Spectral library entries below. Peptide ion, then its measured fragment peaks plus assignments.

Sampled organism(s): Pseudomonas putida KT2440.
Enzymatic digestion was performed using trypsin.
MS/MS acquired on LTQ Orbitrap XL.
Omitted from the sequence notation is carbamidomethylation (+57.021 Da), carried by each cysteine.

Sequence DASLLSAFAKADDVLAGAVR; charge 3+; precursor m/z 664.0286
138.054 634
159.076 351 a2
173.129 76 int. SL-CO
175.120 263 y1
187.071 325 b2
201.123 85 int. SL
219.080 73
233.128 471
256.092 381 b3-H2O
261.122 999
274.103 396 b3
369.177 459 b4-H2O
374.206 75
402.246 502 y4
473.281 710 y5
564.314 486
586.367 402 y6
628.350 291
745.898 707 y15^2
802.443 680 y16^2
903.006 71
915.477 156 y9
953.501 857
986.523 506 y10
1081.627 171
Probability correct: 0.90

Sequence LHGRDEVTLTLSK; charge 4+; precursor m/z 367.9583
110.071 163 imm H
129.102 596 y1-H2O
130.086 178 y1-NH3
147.113 414 y1
185.164 42
187.143 273 int. TL-CO
215.139 39 int. TL
216.133 152 y2-H2O
234.122 41
234.144 999 y2
251.149 246 b2
333.669 46
335.184 163
347.228 468 y3
347.666 72
354.673 323 b6^2
389.185 140
390.211 375
398.191 90
404.207 288 b7^2
445.726 508 b8-H2O^2
448.274 413 y4
454.731 507 b8^2
524.245 42
640.299 36
708.342 82 b6
807.410 99 b7
890.444 97 b8-H2O
Probability correct: 0.99